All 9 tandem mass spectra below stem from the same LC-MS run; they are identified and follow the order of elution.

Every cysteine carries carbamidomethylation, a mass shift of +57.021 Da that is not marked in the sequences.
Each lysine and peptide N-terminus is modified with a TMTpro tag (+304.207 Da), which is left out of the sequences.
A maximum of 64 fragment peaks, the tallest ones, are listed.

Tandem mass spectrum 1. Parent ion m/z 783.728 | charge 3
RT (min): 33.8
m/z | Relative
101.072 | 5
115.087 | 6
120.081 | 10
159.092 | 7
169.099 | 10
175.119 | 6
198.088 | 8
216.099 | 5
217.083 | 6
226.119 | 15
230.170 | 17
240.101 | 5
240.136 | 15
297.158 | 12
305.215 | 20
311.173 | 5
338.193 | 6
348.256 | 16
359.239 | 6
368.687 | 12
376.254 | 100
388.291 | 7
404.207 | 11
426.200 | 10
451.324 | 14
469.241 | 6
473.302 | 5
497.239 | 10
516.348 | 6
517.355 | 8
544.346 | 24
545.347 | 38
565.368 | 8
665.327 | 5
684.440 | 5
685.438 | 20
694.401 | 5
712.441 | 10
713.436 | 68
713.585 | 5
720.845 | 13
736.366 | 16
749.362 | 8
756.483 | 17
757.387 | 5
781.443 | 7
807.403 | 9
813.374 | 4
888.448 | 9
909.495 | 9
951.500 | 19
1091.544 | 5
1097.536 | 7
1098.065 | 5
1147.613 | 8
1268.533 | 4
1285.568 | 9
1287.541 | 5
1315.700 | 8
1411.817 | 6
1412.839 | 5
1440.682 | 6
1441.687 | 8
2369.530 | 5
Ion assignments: y1 = 451.32; y2 = 565.37; y4 = 781.44; y6 = 909.50; b6 = 1091.54; b9 = 1440.68; b9(2+) = 720.85; b10(2+) = 749.36; b5-NH3 = 888.45; immonium F = 120.08; immonium W = 159.09; intact tag = 305.22; b9+i = 1441.69
Suggested sequence: ERDEAWSFDGASENK [90%]
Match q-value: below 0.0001
Species: Mus musculus
Precursor neutral mass: 2348.162 Da

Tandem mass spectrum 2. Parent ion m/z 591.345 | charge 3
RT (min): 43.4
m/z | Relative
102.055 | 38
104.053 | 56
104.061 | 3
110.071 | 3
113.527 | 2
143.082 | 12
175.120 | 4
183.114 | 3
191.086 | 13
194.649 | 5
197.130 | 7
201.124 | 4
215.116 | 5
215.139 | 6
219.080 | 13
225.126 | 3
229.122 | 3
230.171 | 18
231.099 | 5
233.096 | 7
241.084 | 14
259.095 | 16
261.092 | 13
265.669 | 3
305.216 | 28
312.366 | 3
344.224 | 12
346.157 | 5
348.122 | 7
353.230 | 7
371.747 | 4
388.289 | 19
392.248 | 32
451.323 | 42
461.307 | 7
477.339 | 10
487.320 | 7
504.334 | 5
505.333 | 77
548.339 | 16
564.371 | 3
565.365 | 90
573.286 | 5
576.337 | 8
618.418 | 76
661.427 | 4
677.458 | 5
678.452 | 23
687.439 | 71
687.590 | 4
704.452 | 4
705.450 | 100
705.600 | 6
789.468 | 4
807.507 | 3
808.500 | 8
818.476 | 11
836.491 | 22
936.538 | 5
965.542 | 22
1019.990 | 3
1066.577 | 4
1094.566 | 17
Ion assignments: y1 = 451.32; y2 = 565.37; y3 = 678.45; y5 = 936.54; b1 = 392.25; b2 = 505.33; b3 = 618.42; b4 = 705.45; b5 = 836.49; b6 = 965.54; y2-NH3 = 548.34; y3-NH3 = 661.43; b2-H2O = 487.32; b4-H2O = 687.44; b5-H2O = 818.48; a2 = 477.34; a4 = 677.46; a5 = 808.50; internal IS-H2O = 183.11; internal SM-CO = 191.09; internal IS = 201.12; internal SM = 219.08; internal EE-CO = 231.10; internal ME-CO = 233.10; internal EE-H2O = 241.08; internal EE = 259.10; internal ME = 261.09; internal SME = 348.12; immonium E = 102.06; immonium M = 104.05; intact tag = 305.22
Suggested sequence: SLISMEEINK [99%]
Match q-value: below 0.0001
Species: Mus musculus
Precursor neutral mass: 1771.013 Da

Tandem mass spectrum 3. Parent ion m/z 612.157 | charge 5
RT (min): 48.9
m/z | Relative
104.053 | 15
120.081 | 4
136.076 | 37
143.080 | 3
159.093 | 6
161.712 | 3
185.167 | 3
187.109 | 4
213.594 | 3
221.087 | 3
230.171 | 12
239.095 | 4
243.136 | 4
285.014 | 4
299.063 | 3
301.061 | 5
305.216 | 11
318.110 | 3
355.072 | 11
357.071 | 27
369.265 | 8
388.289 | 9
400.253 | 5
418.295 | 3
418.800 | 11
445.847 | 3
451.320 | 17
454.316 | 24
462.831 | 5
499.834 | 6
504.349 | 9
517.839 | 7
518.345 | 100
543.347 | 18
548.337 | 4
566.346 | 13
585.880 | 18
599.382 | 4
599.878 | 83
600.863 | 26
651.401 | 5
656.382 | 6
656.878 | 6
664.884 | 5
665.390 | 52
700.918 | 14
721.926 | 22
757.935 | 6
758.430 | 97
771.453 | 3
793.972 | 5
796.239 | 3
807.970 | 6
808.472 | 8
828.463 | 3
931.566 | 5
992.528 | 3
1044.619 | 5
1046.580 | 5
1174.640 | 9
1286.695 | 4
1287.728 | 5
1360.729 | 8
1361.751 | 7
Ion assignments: y1 = 451.32; y2 = 566.35; y3(2+) = 499.83; y4(2+) = 543.35; y5(2+) = 600.86; y7(2+) = 721.93; y8(2+) = 771.45; b1(2+) = 369.27; b2(2+) = 418.80; b3(2+) = 454.32; b4(2+) = 518.35; b5(2+) = 599.88; b6(2+) = 665.39; b7(2+) = 700.92; b8(2+) = 758.43; b9(2+) = 807.97; y2-H2O = 548.34; b6-H2O(2+) = 656.38; b6-NH3(2+) = 656.88; internal LE = 243.14; internal MAD = 318.11; immonium M = 104.05; immonium Y = 136.08; intact tag = 305.22; b9(2+)+i = 808.47
Suggested sequence: KVAQYMADVLEDSKDK [99%]
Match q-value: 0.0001
Species: Mus musculus
Precursor neutral mass: 3055.749 Da

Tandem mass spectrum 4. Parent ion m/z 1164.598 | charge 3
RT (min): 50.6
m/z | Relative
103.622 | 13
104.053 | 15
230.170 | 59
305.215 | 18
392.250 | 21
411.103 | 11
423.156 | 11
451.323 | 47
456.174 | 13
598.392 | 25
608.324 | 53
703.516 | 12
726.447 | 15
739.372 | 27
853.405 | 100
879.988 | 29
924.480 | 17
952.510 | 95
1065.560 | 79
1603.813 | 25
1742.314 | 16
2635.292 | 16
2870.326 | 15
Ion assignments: y1 = 451.32; y2 = 598.39; y3 = 726.45; b1 = 392.25; b3 = 608.32; b4 = 739.37; b5 = 853.41; b7 = 1065.56; internal PQDD = 456.17; immonium M = 104.05; intact tag = 305.22
Suggested sequence: SSEMNVLVPQDDDYREFPIPEQFK [90%]
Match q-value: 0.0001
Species: Mus musculus
Precursor neutral mass: 3490.772 Da

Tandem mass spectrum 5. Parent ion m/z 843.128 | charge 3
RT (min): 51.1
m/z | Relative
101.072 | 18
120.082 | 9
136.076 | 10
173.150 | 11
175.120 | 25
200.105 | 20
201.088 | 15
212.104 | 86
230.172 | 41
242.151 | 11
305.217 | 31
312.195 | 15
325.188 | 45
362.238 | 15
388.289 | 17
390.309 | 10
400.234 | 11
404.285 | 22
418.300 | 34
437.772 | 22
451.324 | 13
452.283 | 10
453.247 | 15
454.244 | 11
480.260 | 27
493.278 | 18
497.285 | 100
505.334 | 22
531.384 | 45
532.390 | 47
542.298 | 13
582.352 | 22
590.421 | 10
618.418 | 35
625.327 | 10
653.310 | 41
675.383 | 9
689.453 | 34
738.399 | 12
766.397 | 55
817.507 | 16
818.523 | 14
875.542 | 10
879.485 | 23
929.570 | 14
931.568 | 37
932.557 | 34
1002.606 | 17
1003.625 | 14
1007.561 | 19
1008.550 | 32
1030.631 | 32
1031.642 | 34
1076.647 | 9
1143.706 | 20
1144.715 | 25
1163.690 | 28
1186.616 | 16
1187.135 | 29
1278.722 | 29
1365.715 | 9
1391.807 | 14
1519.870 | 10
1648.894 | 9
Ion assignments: y1 = 175.12; y3 = 400.23; y4 = 497.29; y6 = 1076.65; y7 = 1163.69; y7(2+) = 582.35; y8 = 1278.72; y9 = 1391.81; y10 = 1519.87; y11 = 1648.89; b1 = 362.24; b2 = 493.28; b3 = 653.31; b4 = 766.40; b5 = 879.49; y4-NH3 = 480.26; a3 = 625.33; a4 = 738.40; immonium Q = 101.07; immonium F = 120.08; intact tag = 305.22
Suggested sequence: GMCLLEQIDSFKPPQR [99%]
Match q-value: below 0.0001
Species: Mus musculus
Precursor neutral mass: 2526.362 Da

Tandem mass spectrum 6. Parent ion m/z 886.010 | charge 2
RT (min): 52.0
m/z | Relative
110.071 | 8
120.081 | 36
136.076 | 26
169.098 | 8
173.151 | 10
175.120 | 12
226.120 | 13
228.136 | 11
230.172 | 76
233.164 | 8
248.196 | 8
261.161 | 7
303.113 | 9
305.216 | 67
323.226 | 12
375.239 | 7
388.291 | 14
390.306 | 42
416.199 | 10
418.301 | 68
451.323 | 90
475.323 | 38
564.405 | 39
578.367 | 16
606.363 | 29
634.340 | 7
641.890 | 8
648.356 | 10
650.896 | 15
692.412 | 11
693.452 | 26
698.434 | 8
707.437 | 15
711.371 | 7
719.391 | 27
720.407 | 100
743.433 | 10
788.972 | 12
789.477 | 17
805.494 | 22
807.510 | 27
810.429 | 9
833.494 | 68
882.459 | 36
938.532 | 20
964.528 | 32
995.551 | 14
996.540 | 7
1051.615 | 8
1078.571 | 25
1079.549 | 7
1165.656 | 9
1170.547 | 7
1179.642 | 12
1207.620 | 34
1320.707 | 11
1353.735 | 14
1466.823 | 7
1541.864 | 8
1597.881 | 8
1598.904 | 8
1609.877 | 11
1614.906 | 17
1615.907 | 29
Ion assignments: y1 = 451.32; y2 = 564.41; y3 = 693.45; y5 = 938.53; y6 = 1051.62; y7 = 1165.66; y9 = 1353.74; b1 = 418.30; b2 = 475.32; b3 = 606.36; b4 = 720.41; b5 = 833.49; b6 = 964.53; b7 = 1078.57; b8 = 1207.62; b9 = 1320.71; y4-H2O = 789.48; a1 = 390.31; a3 = 578.37; a4 = 692.41; a5 = 805.49; internal NL = 228.14; internal GMN = 303.11; internal GMNL = 416.20; intact tag = 305.22
Suggested sequence: LGMNLMNELK [99%]
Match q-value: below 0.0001
Species: Mus musculus
Precursor neutral mass: 1770.005 Da

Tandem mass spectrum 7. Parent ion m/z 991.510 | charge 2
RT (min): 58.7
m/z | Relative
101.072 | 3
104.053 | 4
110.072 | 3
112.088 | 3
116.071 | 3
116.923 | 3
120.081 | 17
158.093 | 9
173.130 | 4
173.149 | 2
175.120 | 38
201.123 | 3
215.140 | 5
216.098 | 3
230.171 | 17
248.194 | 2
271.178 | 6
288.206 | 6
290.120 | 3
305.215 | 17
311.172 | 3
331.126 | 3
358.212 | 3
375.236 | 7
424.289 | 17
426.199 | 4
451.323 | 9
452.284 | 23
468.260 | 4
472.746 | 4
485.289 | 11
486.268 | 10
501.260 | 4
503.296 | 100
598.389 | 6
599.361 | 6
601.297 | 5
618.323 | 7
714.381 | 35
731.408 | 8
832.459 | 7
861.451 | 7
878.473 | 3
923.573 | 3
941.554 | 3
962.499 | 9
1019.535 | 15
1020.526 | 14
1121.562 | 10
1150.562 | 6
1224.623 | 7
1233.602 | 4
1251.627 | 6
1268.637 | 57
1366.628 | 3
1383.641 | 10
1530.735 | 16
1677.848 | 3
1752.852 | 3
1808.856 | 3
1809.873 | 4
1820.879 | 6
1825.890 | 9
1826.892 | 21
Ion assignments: y1 = 175.12; y2 = 288.21; y3 = 375.24; y4 = 503.30; y5 = 618.32; y6 = 731.41; y7 = 832.46; y9 = 1020.53; y10 = 1121.56; y11 = 1268.64; y13 = 1530.74; b1 = 452.28; b2 = 599.36; b3 = 714.38; b4 = 861.45; b5 = 962.50; b7 = 1150.56; y1-NH3 = 158.09; y2-NH3 = 271.18; y3-NH3 = 358.21; y4-H2O = 485.29; y4-NH3 = 486.27; y5-NH3 = 601.30; y12-NH3 = 1366.63; b8-H2O = 1233.60; a1 = 424.29; internal SL-CO = 173.13; internal SL = 201.12; internal TL = 215.14; internal QS = 216.10; internal TGM = 290.12; internal DQS = 331.13; immonium Q = 101.07; immonium M = 104.05; immonium R-NH3 = 112.09; immonium F = 120.08; intact tag = 305.22
Suggested sequence: FFDFTGMTLDQSLR [99%]
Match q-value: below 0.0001
Species: Mus musculus
Precursor neutral mass: 1981.005 Da

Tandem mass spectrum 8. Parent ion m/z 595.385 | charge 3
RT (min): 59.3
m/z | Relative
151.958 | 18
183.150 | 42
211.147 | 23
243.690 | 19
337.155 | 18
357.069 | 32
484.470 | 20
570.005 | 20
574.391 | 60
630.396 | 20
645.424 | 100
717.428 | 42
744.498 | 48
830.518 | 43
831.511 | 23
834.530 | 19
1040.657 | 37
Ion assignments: y6 = 630.40; y7 = 717.43; y8 = 830.52; y10 = 1040.66; b3 = 574.39; b4 = 645.42; b5 = 744.50; internal PI-CO = 183.15; internal PI = 211.15
Suggested sequence: VGLAVPILSTVAALR [90%]
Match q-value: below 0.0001
Species: Mus musculus
Precursor neutral mass: 1783.133 Da

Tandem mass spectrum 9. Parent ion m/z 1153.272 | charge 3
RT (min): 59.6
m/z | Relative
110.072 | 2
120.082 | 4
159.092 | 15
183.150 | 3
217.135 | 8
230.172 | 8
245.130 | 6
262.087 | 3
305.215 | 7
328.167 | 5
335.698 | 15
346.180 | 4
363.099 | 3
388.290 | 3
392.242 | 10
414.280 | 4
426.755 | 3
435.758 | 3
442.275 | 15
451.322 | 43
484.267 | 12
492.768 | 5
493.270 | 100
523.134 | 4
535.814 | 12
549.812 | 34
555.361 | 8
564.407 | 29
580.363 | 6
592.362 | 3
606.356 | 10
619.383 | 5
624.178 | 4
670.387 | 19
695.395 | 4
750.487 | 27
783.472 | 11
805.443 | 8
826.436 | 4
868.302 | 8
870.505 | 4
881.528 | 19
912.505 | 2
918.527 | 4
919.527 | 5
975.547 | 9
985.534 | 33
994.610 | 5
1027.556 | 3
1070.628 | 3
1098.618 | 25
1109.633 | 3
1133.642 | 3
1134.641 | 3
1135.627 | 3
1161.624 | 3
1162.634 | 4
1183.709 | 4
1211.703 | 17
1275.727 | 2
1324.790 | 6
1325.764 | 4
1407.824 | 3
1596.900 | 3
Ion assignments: y1 = 451.32; y2 = 564.41; y3 = 750.49; y4 = 881.53; y5 = 994.61; y6 = 1109.63; b1 = 442.28; b2 = 555.36; b3 = 670.39; b3(2+) = 335.70; b4 = 783.47; b4(2+) = 392.24; b5 = 870.51; b5(2+) = 435.76; b6 = 985.53; b6(2+) = 493.27; b7 = 1098.62; b7(2+) = 549.81; b8 = 1211.70; b8(2+) = 606.36; b9 = 1324.79; b12 = 1596.90; b5-H2O(2+) = 426.76; b6-H2O(2+) = 484.27; b10-H2O = 1407.82; b14-NH3(2+) = 912.51; a1 = 414.28; a7 = 1070.63; a8 = 1183.71; internal PF-CO = 217.14; internal PF = 245.13; internal TC = 262.09; internal PFT-H2O = 328.17; internal PFT = 346.18; internal SCD = 363.10; immonium H = 110.07; immonium F = 120.08; immonium W = 159.09; intact tag = 305.22
Suggested sequence: HLDLSDLILTGNPFTCSCDIMWLK [99%]
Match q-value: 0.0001
Species: Mus musculus
Precursor neutral mass: 3456.794 Da
Another precursor seems to contribute: SVQGELGWIASPLEGGWEEVSIMDEK (3+, m/z 1152.27): y2 = 580.36; y3 = 695.40; b5 = 805.44; y4 = 826.44; b6 = 918.53; b7 = 975.55; b8 = 1161.62

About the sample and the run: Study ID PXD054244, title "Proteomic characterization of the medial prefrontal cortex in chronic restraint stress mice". organism=Mus musculus. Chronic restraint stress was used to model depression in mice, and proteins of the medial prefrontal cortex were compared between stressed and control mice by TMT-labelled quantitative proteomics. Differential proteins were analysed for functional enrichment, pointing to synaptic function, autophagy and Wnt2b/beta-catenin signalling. Sample conditions: material: medial prefrontal cortex. Cleavage enzyme: trypsin. The instrument used was Orbitrap Fusion Lumos.